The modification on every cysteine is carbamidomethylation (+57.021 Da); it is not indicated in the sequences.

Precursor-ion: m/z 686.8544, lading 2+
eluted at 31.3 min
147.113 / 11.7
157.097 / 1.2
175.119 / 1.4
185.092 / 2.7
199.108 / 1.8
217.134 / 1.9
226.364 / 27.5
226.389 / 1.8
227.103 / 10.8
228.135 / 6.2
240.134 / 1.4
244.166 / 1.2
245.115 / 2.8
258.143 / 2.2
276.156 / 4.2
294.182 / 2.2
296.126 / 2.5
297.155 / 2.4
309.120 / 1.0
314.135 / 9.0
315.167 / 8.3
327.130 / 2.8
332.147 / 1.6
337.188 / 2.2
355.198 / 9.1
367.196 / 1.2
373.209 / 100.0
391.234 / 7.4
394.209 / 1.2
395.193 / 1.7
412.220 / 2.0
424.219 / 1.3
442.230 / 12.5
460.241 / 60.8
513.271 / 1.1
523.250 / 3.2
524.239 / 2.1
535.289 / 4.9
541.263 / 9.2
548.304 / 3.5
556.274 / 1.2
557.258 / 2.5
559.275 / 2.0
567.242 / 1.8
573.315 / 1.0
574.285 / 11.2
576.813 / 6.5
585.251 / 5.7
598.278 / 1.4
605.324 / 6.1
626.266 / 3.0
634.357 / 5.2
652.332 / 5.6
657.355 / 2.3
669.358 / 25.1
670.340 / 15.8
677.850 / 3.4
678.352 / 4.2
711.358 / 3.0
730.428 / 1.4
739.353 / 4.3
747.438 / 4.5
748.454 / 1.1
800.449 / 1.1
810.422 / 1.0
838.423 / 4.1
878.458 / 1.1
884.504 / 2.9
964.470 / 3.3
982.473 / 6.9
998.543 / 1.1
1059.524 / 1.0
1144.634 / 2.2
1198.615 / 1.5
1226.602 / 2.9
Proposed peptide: YGGPNHIVGSPFK
How sure: 0.99
Modified residues: none
Calculated monoisotopic mass: 1371.6935 Da
Mass error: +0.5 ppm
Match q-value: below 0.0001
Organism: Homo sapiens
Fragment annotation: 147.113 is y1 | 294.182 is y2 | 391.234 is y3 | 535.289 is y5 | 634.357 is y6 | 747.438 is y7 | 884.504 is y8 | 998.543 is y9 | 548.304 is y10(2+) | 576.813 is y11(2+) | 605.324 is y12(2+) | 626.266 is b6 | 739.353 is b7 | 838.423 is b8 | 982.473 is b10 | 1226.602 is b12 | 964.470 is b10-H2O | 598.278 is a6 | 711.358 is a7 | 810.422 is a8 | 677.850 is precursor-H2O(2+) | 678.352 is precursor-H2O(2+) iso1

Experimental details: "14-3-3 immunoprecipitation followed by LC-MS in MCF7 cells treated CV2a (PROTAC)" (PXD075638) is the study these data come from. Organism: Homo sapiens. Experimental condition: strain: MCF7; material: cells; extract: pan-14-3-3 immunoprecipitation. The proteins had been digested by trypsin. The instrument in this experiment was Orbitrap Exploris 480; ions were fragmented by HCD.